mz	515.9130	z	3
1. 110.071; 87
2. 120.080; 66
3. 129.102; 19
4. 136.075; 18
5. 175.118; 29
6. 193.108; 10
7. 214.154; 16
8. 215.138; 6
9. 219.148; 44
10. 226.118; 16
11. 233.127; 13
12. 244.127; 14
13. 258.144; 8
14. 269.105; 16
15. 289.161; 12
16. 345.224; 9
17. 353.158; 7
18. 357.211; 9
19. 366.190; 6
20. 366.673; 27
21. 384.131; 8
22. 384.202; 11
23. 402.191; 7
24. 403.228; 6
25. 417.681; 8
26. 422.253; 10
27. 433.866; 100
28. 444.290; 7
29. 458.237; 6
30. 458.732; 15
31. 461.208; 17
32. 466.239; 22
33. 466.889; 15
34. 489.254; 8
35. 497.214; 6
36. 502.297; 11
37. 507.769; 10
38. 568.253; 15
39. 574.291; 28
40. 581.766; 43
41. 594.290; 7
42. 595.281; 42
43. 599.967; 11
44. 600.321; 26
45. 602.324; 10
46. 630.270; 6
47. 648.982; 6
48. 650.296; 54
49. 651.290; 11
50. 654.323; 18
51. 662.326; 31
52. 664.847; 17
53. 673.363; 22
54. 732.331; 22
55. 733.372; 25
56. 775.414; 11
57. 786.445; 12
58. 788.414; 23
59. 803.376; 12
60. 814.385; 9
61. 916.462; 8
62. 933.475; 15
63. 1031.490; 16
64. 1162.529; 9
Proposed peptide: FVHMDIAHEYQR
How sure: firm
Formula: C69H100N20O19S; Calculated mass: 1544.7194 Da; Mass error: -1.5 ppm; Matched intensity: 58%; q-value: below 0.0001; Neutral mass: 1544.717 Da
Labelled peaks: imm. H at 110.071; imm. F at 120.080; imm. Y at 136.075; y1 at 175.118; a2 at 219.148; internal-HM at 269.105; b3-H2O at 366.190; y5(2+) at 366.673; internal-HMD at 384.131; b3 at 384.202; y6(2+) at 402.191; y10(3+) at 433.866; y7(2+) at 458.732; y3 at 466.239; y11(3+) at 466.889; internal-HMDI at 497.214; y9(2+) at 581.766; y4 at 595.281; b5 at 630.270; y10(2+) at 650.296; y5 at 732.331; y6 at 803.376; b7 at 814.385; y7 at 916.462; y8 at 1031.490; y9 at 1162.529

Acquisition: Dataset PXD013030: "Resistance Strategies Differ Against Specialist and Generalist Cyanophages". Recorded for this sample: organism: Synechococcus; treatment: cyanophage infection. Proteins were subjected to digestion with trypsin. Mass spectrometer Q Exactive, fragmentation HCD.